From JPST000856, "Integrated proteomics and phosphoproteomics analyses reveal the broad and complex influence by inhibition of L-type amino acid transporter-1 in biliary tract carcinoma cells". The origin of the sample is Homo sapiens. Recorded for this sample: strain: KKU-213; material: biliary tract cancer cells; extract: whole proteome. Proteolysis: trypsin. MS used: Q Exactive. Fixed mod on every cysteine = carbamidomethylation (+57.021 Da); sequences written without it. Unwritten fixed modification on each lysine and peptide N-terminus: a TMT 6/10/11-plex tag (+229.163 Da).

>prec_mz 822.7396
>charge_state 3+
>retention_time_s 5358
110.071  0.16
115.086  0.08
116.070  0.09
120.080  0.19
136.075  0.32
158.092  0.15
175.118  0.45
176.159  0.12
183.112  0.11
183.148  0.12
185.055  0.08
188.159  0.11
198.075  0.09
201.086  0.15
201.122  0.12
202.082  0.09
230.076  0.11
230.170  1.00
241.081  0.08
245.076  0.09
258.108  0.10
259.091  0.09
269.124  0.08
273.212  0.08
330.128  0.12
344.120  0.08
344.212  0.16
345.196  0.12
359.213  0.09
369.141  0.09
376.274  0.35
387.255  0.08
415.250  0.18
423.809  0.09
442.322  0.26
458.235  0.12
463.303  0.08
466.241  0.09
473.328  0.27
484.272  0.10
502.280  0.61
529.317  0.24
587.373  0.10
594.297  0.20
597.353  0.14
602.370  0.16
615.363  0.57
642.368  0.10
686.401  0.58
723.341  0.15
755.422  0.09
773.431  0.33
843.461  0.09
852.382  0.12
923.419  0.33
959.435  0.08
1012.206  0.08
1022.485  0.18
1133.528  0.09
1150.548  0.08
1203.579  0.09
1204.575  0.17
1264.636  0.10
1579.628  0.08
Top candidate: NASLASSNNDLQVAEEQYQR, probability 99%
PTMs: only the fixed ones
Precursor error: -0.6 ppm
Cleavages seen: 15 of 19
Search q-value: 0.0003
Protein's organism: Homo sapiens
Neutral mass: 2465.197 Da
Stretches of unproven order: S7-D10, Y18-Q19
Annotated peaks: {"175.118": "y1", "466.241": "y3", "594.297": "y4", "723.341": "y5", "852.382": "y6", "923.419": "y7", "1022.485": "y8", "1150.548": "y9", "344.212": "b1", "415.250": "b2", "502.280": "b3", "615.363": "b4", "686.401": "b5", "773.431": "b6", "1203.579": "b10", "158.092": "y1-17", "1133.528": "y9-17", "484.272": "b3-18", "597.353": "b4-18", "755.422": "b6-18", "387.255": "a2", "587.373": "a4", "183.112": "internal SL-18", "201.086": "internal AE", "201.122": "internal SL", "202.082": "internal SN", "230.076": "internal ND", "241.081": "internal EE-18", "258.108": "internal EQ", "259.091": "internal EE", "330.128": "internal AEE", "344.120": "internal NND", "136.075": "Y immonium", "230.170": "cleaved tag"}